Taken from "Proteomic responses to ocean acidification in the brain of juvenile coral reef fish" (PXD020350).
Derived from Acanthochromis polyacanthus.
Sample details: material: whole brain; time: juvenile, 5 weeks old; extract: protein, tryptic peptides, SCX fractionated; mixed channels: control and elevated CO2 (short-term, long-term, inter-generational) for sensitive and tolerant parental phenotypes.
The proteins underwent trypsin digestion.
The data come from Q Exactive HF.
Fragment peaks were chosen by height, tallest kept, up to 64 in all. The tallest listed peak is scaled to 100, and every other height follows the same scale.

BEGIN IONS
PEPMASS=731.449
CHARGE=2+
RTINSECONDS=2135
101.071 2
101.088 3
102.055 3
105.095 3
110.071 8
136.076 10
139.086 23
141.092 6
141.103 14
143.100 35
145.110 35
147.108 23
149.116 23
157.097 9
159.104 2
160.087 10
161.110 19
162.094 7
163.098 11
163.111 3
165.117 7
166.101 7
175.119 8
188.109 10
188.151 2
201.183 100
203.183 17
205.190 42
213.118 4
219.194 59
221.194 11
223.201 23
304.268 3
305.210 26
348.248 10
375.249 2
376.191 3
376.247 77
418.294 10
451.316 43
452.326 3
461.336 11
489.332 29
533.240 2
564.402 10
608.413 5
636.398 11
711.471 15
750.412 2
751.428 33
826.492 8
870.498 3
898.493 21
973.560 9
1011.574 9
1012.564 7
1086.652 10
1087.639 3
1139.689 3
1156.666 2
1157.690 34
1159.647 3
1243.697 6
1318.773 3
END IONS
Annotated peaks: cleaved tag = 305.210 | a1 = 348.248 | b1 = 376.247 | y1 = 451.316 | a2 = 461.336 | b2 = 489.332 | y2 = 564.402 | a3 = 608.413 | b3 = 636.398 | y3 = 711.471 | b4 = 751.428 | y4 = 826.492 | a5 = 870.498 | b5 = 898.493 | y5 = 973.560 | b6 = 1011.574 | y6 = 1086.652
Proposed peptide: [iTRAQ8plex]-ALFDFLK[iTRAQ8plex] [99%]
Formula: C57[13C]14H112N14[15N]2O16 | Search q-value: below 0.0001 | Order not shown by the fragments: none